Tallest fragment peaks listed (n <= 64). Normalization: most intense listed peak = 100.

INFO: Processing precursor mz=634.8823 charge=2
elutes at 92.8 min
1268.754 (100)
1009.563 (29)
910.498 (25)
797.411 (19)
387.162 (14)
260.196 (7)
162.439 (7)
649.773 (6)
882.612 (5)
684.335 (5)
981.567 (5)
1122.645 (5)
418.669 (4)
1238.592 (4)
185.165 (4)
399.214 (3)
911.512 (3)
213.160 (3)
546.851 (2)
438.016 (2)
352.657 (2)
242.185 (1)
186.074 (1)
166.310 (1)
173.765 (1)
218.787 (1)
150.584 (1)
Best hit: RDDPSLLLVLK, 0.99
Formula: C57H101N15O17
Precursor mass error: +0.0 ppm
Cleavages seen: 6 of 10
Annotation: 185.165 is int LV-CO; 213.160 is int LV; 242.185 is y2-H2O; 260.196 is y2; 387.162 is b3; 399.214 is b7++; 684.335 is b6; 797.411 is b7; 882.612 is y8; 910.498 is b8; 981.567 is a9; 1009.563 is b9; 1122.645 is b10; 1268.754 is precursor

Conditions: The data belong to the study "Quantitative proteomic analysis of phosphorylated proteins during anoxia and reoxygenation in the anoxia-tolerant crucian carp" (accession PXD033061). Organism(s): Carassius carassius. Sample details: material: brain; extract: phosphopeptides (TiO2 enrichment). Proteins were proteolysed with trypsin. Mass spectrometer used: Q Exactive.